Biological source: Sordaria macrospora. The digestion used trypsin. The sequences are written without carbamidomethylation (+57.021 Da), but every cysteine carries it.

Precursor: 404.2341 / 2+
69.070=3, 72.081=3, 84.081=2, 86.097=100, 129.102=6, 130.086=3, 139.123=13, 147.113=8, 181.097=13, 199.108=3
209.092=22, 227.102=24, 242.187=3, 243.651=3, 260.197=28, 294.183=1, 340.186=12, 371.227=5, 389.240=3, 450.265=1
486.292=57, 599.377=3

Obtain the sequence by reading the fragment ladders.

Since the precursor at m/z 404.2341 has charge 2+, its neutral mass is 806.454 Da.

In the y series, reading runs from the C-terminus and begins at water plus a proton (19.018):
y1 147.113: +128.095 = K
y2 260.197: +113.084 = L/I
y3 389.240: +129.043 = E
y4 486.292: +97.052 = P
y5 599.377: +113.085 = L/I
MH+ - last y ion: 208.08 = perhaps A + H (order unknown)

These singly charged ions give only part of the sequence: {208.08}LPELK. I and L are not distinguished.

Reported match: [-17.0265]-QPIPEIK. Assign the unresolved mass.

The gap of 208.08 is [-17.0265]-QP, calculated 208.085.
Peptide mass: 806.454 Da (calculated).

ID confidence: 99%
Peaks accounted for: 147.113 y1; 260.197 y2; 389.240 y3; 486.292 y4; 243.651 y4++; 599.377 y5; 209.092 b2; 129.102 y1-H2O; 130.086 y1-NH3; 242.187 y2-H2O; 371.227 y3-H2O; 181.097 a2; 294.183 a3; 199.108 PE-CO internal; 227.102 PE internal; 340.186 IPE internal; 84.081 immonium K-NH3; 86.097 immonium L/I